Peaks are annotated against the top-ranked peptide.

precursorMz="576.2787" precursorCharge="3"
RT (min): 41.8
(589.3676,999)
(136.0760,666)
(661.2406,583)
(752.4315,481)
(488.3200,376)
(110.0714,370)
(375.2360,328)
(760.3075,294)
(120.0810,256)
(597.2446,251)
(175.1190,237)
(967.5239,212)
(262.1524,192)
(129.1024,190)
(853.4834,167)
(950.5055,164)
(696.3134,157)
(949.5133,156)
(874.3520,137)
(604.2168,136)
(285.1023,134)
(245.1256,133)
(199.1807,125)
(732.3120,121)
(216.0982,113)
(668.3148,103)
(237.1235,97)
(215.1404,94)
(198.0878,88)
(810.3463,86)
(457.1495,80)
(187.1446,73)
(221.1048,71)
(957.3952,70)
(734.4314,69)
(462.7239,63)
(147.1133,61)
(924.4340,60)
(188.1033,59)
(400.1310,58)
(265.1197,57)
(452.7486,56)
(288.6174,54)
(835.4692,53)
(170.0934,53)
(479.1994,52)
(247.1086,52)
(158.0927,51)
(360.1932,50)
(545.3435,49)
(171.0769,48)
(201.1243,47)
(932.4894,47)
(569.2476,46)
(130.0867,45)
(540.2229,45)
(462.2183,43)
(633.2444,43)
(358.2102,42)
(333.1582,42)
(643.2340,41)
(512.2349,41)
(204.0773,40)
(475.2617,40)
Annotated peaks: 110.0714 immonium H; 120.0810 immonium F; 136.0760 immonium Y; 158.0927 y1-NH3; 175.1190 y1; 187.1446 int TL-CO; 188.1033 int NT-CO; 198.0878 int NT-H2O; 201.1243 int IS; 215.1404 int TL; 216.0982 int NT; 221.1048 b2-CH4SO; 237.1235 int TY-CO; 245.1256 y2-NH3; 247.1086 int TY-H2O; 262.1524 y2; 265.1197 int TY; 285.1023 b2; 358.2102 y3-NH3; 375.2360 y3; 400.1310 b3; 457.1495 b4; 475.2617 y8-H2O²⁺; 479.1994 b9-H2O²⁺; 488.3200 y4; 540.2229 b5-CH4SO; 589.3676 y5; 597.2446 b6-CH4SO; 604.2168 b5; 633.2444 a6; 643.2340 b6-H2O; 661.2406 b6; 696.3134 b7-CH4SO; 732.3120 a7; 752.4315 y6; 760.3075 b7; 835.4692 y7-H2O; 853.4834 y7; 874.3520 b8; 949.5133 y8-H2O; 957.3952 b9-H2O; 967.5239 y8
Candidate: HM(+15.99)DGFGVNTYTLISR
Match confidence: secure, 99%
PTMs: oxidation on M2 | Molecular formula: C75H115N21O24S | Precursor mass error: -0.1 ppm | Explained intensity: 83% | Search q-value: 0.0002 | Neutral mass: 1725.814 Da

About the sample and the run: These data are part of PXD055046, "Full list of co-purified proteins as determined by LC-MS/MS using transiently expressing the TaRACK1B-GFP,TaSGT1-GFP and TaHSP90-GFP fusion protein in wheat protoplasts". Sample: Triticum aestivum. The enzyme used for digestion was trypsin. The technique used to fragment the peptides was HCD.